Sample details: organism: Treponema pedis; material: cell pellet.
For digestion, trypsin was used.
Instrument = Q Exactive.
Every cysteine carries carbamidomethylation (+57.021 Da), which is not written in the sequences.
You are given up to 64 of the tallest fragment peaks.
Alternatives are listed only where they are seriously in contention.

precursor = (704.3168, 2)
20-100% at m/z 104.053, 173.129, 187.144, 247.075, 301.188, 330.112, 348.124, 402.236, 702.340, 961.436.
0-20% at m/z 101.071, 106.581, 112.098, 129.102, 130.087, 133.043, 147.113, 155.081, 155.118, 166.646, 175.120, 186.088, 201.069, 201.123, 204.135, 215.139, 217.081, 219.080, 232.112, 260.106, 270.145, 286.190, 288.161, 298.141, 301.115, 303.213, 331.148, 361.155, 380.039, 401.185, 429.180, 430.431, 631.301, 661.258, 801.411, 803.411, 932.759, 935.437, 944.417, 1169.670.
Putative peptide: MDTVCVANDTPGK (99%)
PTMs: only the fixed ones
Molecular formula: C56H94N16O22S2
Calculated mass: 1406.6170 Da
Precursor error: +1.5 ppm
Bonds covered: 10 of 12
Assignments: 104.053 (immonium M), 129.102 (y1-H2O), 130.087 (y1-NH3), 133.043 (immonium C(cam)), 147.113 (y1), 155.081 (internal PG), 173.129 (internal TV-CO), 186.088 (internal AN), 201.123 (internal TV), 204.135 (y2), 217.081 (internal DT), 219.080 (a2), 232.112 (internal VC-CO), 247.075 (b2), 260.106 (internal VC), 301.115 (internal AND), 301.188 (y3), 330.112 (b3-H2O), 348.124 (b3), 361.155 (internal TVC), 402.236 (y4), 429.180 (b4-H2O), 631.301 (y6), 702.340 (y7), 801.411 (y8), 944.417 (y9-NH3), 961.436 (y9)